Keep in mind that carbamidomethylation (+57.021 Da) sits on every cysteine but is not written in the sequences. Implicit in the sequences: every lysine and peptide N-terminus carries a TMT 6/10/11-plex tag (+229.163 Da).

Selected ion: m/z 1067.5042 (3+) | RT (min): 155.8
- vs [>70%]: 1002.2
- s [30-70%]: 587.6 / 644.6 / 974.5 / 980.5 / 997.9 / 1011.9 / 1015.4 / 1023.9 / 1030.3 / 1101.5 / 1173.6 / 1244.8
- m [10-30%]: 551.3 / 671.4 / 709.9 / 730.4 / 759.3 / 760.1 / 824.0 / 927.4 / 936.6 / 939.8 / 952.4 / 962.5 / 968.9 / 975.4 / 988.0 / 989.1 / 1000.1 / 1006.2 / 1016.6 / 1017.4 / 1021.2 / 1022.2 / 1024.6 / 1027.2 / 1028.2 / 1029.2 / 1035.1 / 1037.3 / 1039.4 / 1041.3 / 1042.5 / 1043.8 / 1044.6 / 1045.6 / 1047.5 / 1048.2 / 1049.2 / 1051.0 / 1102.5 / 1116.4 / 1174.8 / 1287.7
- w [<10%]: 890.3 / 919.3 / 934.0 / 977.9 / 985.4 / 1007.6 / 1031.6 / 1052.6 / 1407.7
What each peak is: 730.4 y4, 890.3 y5 +C, 1173.6 y7 +PW, 587.6 y7++, 1244.8 y8 +A, 1407.7 y9 +Y, 671.4 b4, 1002.2 b7 +SED, 1101.5 b8 +V, 1287.7 b9 +W, 759.3 b11++ +MV, 824.0 b12++ +E, 1102.5 b8 M+1, 1174.8 y7 M+1
ID: NVLDSEDVWMVEFYAPWCGHCK 90%
Mods: only the fixed ones; Monoisotopic mass: 3199.4971 Da; Precursor error: -2.0 ppm; Matched intensity: 28%; Bond coverage: 11 of 21; Source protein: Protein disulfide-isomerase A6 (PDIA6, Q15084); Taxon: Homo sapiens; Observed mass: 3199.491 Da; Order not fixed by the main ion series: N1-D4, S5-D7, M10-V11, P16-W17, G19-K22

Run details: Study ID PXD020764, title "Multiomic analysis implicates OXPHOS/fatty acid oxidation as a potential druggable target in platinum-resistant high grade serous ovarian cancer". Sample species: Homo sapiens. Sample conditions: material: cells; health: high grade serous ovarian cancer; extract: acetyl-lysine peptide enrichment (acetylome); multiplexed conditions: cell line pairs (platinum-sensitive and resistant), carboplatin 8 h, 24 h or vehicle, plus bridge channel. Peptides were generated by digestion with trypsin. Measured on Orbitrap Fusion (CID). Expect fragment mass errors of up to 0.5 m/z.